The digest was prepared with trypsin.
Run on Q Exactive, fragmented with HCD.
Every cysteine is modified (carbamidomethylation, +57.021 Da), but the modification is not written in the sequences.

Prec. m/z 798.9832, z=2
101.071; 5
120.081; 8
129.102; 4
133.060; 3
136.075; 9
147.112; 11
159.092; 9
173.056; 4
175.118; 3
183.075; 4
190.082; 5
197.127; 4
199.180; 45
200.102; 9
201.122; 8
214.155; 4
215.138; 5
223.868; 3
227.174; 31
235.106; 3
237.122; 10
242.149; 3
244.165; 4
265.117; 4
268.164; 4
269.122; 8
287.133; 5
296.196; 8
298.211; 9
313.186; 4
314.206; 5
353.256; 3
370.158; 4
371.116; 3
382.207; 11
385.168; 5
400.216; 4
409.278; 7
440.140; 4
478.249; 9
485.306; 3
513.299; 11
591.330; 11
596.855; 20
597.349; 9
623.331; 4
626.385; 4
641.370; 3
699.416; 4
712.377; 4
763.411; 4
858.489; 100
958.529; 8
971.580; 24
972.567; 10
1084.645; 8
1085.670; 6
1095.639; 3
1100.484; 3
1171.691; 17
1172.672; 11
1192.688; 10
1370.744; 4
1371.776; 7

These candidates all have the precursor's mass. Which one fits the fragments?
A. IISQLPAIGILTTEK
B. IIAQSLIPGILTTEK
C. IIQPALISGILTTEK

B, that is, IIAQSLIPGILTTEK. Count the b and y ions that match: 5 for A, 11 for B and 4 for C.

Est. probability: 0.99
Assignments:
* 147.112 = y1
* 478.249 = y4
* 591.330 = y5
* 858.489 = y8
* 971.580 = y9
* 1084.645 = y10
* 1171.691 = y11
* 227.174 = b2
* 298.211 = b3
* 513.299 = b5
* 626.385 = b6
* 129.102 = y1-H2O
* 641.370 = y12-H2O++
* 199.180 = a2
* 485.306 = a5
* 197.127 = int(LT-H2O)
* 200.102 = int(AQ)
* 201.122 = int(SL)
* 215.138 = int(LT)
* 268.164 = int(IPG)
* 269.122 = int(AQS-H2O)
* 287.133 = int(AQS)
* 296.196 = int(SLI-H2O)
* 313.186 = int(IAQ)
* 314.206 = int(SLI)
* 400.216 = int(IAQS)
* 101.071 = immonium Q